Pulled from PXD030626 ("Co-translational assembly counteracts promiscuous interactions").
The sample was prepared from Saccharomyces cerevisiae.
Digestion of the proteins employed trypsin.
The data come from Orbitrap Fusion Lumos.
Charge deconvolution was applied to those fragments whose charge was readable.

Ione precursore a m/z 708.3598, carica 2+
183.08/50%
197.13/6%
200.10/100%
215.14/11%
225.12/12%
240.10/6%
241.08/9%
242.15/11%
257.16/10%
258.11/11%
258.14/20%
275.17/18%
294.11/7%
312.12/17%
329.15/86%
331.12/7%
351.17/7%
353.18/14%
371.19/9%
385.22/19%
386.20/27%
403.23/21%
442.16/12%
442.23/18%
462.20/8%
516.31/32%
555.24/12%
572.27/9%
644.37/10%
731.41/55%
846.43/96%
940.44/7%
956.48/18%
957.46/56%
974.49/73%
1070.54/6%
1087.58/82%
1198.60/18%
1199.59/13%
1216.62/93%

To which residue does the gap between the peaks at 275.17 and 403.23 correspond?
A difference of 128.06 is observed; it matches glutamine (Q), residue mass 128.06.

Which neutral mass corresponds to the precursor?
Mass (neutral) 1414.705 Da, computed as (m/z − 1.00728) × 2.

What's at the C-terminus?
Residue: lysine (K).

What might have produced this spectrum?
1) AQELQDSQLQQK, confident

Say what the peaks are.
| m/z | ion |
|---|---|
| 183.08 | b2-NH3 |
| 200.10 | b2 |
| 240.10 | internal QE-H2O |
| 242.15 | internal LQ |
| 257.16 | y2-H2O |
| 258.11 | internal QE |
| 258.14 | y2-NH3 |
| 275.17 | y2 |
| 312.12 | b3-NH3 |
| 329.15 | b3 |
| 331.12 | internal QDS |
| 353.18 | internal QEL-H2O |
| 371.19 | internal QEL |
| 385.22 | y3-H2O |
| 386.20 | y3-NH3 |
| 403.23 | y3 |
| 442.23 | b4 |
| 516.31 | y4 |
| 644.37 | y5 |
| 731.41 | y6 |
| 846.43 | y7 |
| 956.48 | y8-H2O |
| 957.46 | y8-NH3 |
| 974.49 | y8 |
| 1070.54 | y9-NH3 |
| 1087.58 | y9 |
| 1198.60 | y10-H2O |
| 1199.59 | y10-NH3 |
| 1216.62 | y10 |

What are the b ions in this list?
b2, b3 and b4.

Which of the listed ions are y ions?
y2, y3, y4, y5, y6, y7, y8, y9 and y10.